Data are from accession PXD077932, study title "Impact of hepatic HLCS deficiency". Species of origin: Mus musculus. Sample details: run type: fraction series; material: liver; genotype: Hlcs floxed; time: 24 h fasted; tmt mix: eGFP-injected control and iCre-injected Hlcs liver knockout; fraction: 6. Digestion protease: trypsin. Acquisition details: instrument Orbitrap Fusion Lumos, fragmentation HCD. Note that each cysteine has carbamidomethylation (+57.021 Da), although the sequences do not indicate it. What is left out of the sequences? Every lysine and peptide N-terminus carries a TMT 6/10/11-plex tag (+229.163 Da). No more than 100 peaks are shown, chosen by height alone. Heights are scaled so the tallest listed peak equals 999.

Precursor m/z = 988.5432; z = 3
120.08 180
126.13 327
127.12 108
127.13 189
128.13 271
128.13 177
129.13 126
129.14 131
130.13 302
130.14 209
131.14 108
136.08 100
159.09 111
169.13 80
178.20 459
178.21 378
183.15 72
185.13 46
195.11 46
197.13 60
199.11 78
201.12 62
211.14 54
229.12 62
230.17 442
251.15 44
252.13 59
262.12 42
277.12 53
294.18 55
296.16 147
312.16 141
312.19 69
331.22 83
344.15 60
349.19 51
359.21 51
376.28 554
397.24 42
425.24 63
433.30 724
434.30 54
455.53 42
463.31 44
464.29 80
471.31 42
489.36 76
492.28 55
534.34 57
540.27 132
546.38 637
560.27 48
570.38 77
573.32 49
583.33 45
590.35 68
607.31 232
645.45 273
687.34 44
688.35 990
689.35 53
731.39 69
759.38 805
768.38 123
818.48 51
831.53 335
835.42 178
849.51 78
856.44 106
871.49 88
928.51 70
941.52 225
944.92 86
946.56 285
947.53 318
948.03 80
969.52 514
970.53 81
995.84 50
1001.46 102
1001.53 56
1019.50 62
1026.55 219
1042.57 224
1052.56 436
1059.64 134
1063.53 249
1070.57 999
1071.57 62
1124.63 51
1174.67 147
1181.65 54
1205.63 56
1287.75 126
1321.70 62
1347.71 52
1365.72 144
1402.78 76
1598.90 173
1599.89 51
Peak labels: 1070.57 is b9, 688.35 is b5, 759.38 is b6, 433.30 is y2, 546.38 is y3, 376.28 is y1, 969.52 is b8, 230.17 is whole tag, 1052.56 is b9-H2O, 831.53 is y5, 126.13 is tag reporter, 947.53 is y15^2+, 130.13 is tag reporter, 946.56 is y6, 645.45 is y4, 128.13 is tag reporter, 607.31 is internal-PPTPVD, 941.52 is a8, 1042.57 is a9, 130.14 is tag reporter, 127.13 is tag reporter, 128.13 is tag reporter, 1598.90 is y12, 1174.67 is y8, 296.16 is internal-TPP, 1365.72 is b12, 312.16 is internal-PVD, 1059.64 is y7, 540.27 is internal-PVDLD, 129.14 is tag reporter, 129.13 is tag reporter, 1287.75 is y9, 159.09 is Imm-W, 127.12 is tag reporter, 131.14 is tag reporter, 856.44 is b7, 331.22 is b1, 970.53 is b8 isotope, 169.13 is internal-PV-CO, 948.03 is y15^2+ isotope, 199.11 is internal-TP, 1402.78 is y10, 183.15 is internal-PL-CO, 312.19 is internal-PLT, 731.39 is a6, 425.24 is internal-PVDL, 1071.57 is b9 isotope, 201.12 is internal-DL-CO, 229.12 is internal-DL, 344.15 is internal-DLD, 197.13 is internal-PV, 492.28 is internal-PPTPV, 294.18 is internal-PLT-H2O, 211.14 is internal-PL, 434.30 is y2 isotope, 689.35 is b5 isotope, 1347.71 is b12-H2O, 1599.89 is y12 isotope, 573.32 is b4, 195.11 is internal-PP
ID: TGQGDAPLTPPTPVDLDLDWVLGK
How sure: 99%
Other contenders: none found
Error: +0.7 ppm; Bonds covered: 18 of 23; Residues whose order the peaks leave open: G2-G4, P10-T12, P13-V14